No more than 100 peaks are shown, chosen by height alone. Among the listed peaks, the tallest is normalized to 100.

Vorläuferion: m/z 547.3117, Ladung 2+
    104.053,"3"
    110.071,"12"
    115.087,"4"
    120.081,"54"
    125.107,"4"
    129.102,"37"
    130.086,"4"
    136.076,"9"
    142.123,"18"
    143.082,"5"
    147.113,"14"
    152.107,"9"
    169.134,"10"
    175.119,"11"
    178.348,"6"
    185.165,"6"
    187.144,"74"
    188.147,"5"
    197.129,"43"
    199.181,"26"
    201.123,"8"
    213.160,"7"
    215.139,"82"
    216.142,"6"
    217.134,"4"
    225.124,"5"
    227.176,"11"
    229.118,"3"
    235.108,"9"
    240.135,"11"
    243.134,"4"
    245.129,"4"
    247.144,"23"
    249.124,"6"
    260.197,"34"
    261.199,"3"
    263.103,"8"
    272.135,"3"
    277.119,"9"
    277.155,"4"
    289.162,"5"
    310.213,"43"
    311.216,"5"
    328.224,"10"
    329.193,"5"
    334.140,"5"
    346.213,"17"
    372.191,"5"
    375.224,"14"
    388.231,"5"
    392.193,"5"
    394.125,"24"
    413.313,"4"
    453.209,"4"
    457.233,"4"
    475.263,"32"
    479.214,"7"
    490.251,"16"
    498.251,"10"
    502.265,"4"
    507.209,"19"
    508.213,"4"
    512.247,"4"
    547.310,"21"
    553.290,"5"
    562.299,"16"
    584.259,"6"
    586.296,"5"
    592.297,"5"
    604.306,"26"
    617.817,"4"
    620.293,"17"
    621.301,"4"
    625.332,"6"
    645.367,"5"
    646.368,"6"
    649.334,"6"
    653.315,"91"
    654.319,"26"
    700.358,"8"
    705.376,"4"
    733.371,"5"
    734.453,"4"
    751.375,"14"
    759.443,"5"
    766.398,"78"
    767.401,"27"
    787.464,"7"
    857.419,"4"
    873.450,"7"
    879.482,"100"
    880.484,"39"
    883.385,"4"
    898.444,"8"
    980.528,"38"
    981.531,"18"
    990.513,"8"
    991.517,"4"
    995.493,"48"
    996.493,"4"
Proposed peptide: LTLIYDDIK
Match probability: 0.99
Next best: -
Modified residues: none; Chemical formula: C51H84N10O16; Calculated mass: 1092.6067 Da; Mass error: +2.0 ppm; Share of listed intensity explained: 61%; Cleavages seen: 8 of 8; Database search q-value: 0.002; Neutral mass: 1092.609 Da; Specificity: one end was not made by the enzyme; Order not fixed by the main ion series: none
Fragment matches:
ion	m/z
y1-H2O	129.102
y1-NH3	130.086
imm(Y)	136.076
y1	147.113
a2	187.144
a2 isotope	188.147
b2-H2O	197.129
int. LI-CO	199.181
int. DI-CO	201.123
b2	215.139
b2 isotope	216.142
int. LI	227.176
int. DI	229.118
y2	260.197
y2 isotope	261.199
int. IY	277.155
b3-H2O	310.213
b3-H2O isotope	311.216
b3	328.224
y3	375.224
int. YDD	394.125
y4	490.251
int. IYDD	507.209
int. IYDD isotope	508.213
precursor²⁺	547.310
y5	653.315
y5 isotope	654.319
y6	766.398
y6 isotope	767.401
y7	879.482
y7 isotope	880.484
y8	980.528
y8 isotope	981.531

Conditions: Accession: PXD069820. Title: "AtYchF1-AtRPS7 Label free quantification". The specimen is from Arabidopsis thaliana. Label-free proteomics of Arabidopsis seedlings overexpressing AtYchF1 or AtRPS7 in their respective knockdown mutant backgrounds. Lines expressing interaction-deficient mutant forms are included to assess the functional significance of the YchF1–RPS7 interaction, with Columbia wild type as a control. The sample: material: whole seedlings; time: 11 days old. Peptides were generated by digestion with trypsin. Instrument and fragmentation method: Orbitrap Fusion Lumos, HCD.